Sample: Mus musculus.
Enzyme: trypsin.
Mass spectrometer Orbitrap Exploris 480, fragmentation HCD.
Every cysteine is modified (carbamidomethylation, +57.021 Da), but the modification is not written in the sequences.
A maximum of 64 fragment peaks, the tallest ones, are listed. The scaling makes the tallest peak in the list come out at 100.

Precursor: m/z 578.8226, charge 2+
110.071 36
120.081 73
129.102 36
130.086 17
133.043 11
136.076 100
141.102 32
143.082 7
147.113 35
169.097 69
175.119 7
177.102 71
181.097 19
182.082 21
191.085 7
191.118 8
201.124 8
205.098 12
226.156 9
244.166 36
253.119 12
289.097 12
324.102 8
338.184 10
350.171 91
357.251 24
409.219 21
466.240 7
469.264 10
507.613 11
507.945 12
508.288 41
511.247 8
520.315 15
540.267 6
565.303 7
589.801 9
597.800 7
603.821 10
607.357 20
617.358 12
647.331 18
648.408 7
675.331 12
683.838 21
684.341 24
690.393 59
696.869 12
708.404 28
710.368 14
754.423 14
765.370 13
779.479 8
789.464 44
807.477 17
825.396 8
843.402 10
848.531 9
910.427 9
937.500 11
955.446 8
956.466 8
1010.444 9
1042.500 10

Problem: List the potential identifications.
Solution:
1. VTHAVVTVPAY (99%)

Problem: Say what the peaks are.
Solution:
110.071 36 [immonium H]
120.081 73 [?]
129.102 36 [?]
130.086 17 [?]
133.043 11 [?]
136.076 100 [immonium Y]
141.102 32 [?]
143.082 7 [?]
147.113 35 [?]
169.097 69 [?]
175.119 7 [?]
177.102 71 [?]
181.097 19 [?]
182.082 21 [y1]
191.085 7 [?]
191.118 8 [?]
201.124 8 [b2]
205.098 12 [?]
226.156 9 [?]
244.166 36 [?]
253.119 12 [y2]
289.097 12 [?]
324.102 8 [?]
338.184 10 [b3]
350.171 91 [y3]
357.251 24 [?]
409.219 21 [b4]
466.240 7 [?]
469.264 10 [?]
507.613 11 [?]
507.945 12 [?]
508.288 41 [b5]
511.247 8 [?]
520.315 15 [?]
540.267 6 [?]
565.303 7 [?]
589.801 9 [?]
597.800 7 [?]
603.821 10 [?]
607.357 20 [b6]
617.358 12 [?]
647.331 18 [?]
648.408 7 [?]
675.331 12 [?]
683.838 21 [?]
684.341 24 [?]
690.393 59 [b7-H2O]
696.869 12 [?]
708.404 28 [b7]
710.368 14 [?]
754.423 14 [?]
765.370 13 [?]
779.479 8 [a8]
789.464 44 [b8-H2O]
807.477 17 [b8]
825.396 8 [?]
843.402 10 [?]
848.531 9 [?]
910.427 9 [?]
937.500 11 [?]
955.446 8 [?]
956.466 8 [?]
1010.444 9 [?]
1042.500 10 [?]